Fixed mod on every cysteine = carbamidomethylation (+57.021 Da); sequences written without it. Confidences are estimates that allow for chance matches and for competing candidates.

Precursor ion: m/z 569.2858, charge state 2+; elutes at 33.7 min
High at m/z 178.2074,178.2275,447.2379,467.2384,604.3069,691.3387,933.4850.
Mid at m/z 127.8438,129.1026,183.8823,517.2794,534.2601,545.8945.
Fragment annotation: 447.2379 = b3+ | 467.2384 = y8++ | 517.2794 = y5+ | 534.2601 = b4+ | 604.3069 = y6+ | 691.3387 = y7+ | 933.4850 = y8+
Shortlist: {"GFK[+114.0429]SSGVEGR": "90%"}
Chemical formula: C47H76N16O17
Calculated mass: 1136.5574 Da
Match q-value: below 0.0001
Protein match: Hexokinase-2 (HK2, P52789)
Measured neutral mass: 1136.557 Da

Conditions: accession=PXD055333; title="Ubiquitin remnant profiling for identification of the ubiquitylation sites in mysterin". The sample material stems from Homo sapiens. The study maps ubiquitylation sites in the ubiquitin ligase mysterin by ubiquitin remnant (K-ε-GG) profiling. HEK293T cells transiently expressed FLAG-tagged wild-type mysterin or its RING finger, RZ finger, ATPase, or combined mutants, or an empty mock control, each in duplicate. Recorded for this sample: strain: HEK293T; material: cells; genotype: mysterin wild type overexpression; extract: K-ε-GG ubiquitin remnant peptide enrichment. Proteins were cut into peptides with trypsin. Spectra from Orbitrap Fusion Lumos, fragmentation method HCD.